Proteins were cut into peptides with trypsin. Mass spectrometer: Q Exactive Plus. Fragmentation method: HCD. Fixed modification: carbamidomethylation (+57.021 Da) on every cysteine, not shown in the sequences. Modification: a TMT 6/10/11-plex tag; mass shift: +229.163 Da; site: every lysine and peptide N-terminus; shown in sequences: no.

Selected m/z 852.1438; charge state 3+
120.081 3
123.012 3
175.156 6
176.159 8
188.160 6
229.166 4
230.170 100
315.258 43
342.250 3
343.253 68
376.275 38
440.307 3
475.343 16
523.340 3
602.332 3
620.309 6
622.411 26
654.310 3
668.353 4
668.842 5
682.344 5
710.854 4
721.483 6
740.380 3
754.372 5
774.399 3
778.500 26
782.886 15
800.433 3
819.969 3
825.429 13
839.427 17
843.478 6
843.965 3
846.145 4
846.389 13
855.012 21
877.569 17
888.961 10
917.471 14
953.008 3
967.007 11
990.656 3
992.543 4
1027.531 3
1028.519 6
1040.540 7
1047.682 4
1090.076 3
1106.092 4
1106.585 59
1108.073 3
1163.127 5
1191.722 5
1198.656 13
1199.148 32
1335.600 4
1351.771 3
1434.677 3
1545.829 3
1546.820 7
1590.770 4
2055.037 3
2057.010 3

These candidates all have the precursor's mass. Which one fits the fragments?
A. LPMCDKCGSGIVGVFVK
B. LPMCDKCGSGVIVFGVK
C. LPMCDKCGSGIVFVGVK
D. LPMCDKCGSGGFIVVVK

A fits best. Looking at matched b and y ions, we get 25 for A, 21 for B, 23 for C and 19 for D.

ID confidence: 0.99
Assigned peaks: 120.081 is Imm-F, 230.170 is tag ion, 315.258 is a1, 343.253 is b1, 376.275 is y1, 440.307 is b2, 475.343 is y2, 602.332 is b6(2+), 622.411 is y3, 682.344 is b7(2+), 710.854 is b8(2+), 721.483 is y4, 754.372 is b9(2+), 778.500 is y5, 782.886 is b10(2+), 839.427 is b11(2+), 846.145 is prec-18(3+), 855.012 is y12(2+), 877.569 is y6, 888.961 is b12(2+), 917.471 is b13(2+), 967.007 is b14(2+), 990.656 is y7, 992.543 is y14(2+), 1040.540 is b15(2+), 1047.682 is y8, 1090.076 is b16(2+), 1106.585 is y16(2+), 1191.722 is y10